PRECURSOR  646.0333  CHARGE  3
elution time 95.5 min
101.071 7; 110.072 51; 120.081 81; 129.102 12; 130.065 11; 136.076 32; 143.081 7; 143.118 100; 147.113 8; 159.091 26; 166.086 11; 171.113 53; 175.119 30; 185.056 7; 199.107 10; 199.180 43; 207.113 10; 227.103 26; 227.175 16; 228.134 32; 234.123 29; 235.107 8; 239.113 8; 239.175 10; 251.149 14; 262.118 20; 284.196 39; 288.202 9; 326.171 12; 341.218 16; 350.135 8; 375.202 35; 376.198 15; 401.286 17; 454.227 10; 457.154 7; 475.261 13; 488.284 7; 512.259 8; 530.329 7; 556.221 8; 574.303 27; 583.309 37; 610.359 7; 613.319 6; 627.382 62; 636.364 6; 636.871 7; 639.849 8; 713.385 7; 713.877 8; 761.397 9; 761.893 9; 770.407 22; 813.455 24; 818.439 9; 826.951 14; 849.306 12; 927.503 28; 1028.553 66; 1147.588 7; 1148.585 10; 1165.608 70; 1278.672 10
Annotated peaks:
ion	m/z
a(2)	143.118
immonium F	120.081
y(9)	1165.608
y(8)	1028.553
y(5)	627.382
b(2)	171.113
immonium H	110.072
int(LL-CO)	199.180
b(3)	284.196
y(9) 2+	583.309
int(INF)	375.202
int(IN)	228.134
y(1)	175.119
int(NF-CO)	234.123
y(7)	927.503
y(9)-H2O 2+	574.303
immonium W	159.091
int(PE)	227.103
y(6)	813.455
y(12) 2+	770.407
int(NF)	262.118
y(3)	401.286
int(LL)	227.175
int(LIN)	341.218
y(13) 2+	826.951
int(IH)	251.149
y(9)-NH3	1148.585
int(PE-CO)	199.107
y(12)-NH3 2+	761.893
y(12)-H2O 2+	761.397
y(13)-NH3 2+	818.439
y(2)	288.202
int(HT)	239.113
int(NFIH)	512.259
y(10) 2+	639.849
int(LINF)	488.284
y(4)	530.329
y(5)-NH3	610.359
y(11) 2+	713.385
ID: GLLINFIHTNWPELLR (99%)
Mods: none | Theoretical neutral mass: 1935.0731 Da | Intensity explained: 81% | Bond coverage: 14 of 15 | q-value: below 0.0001 | Taxon: Drosophila melanogaster | Order not shown by the fragments: G1-L2

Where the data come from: Organism(s): Drosophila melanogaster. enzyme=trypsin. Mass spectrometer: Q Exactive. Fragmentation method: HCD.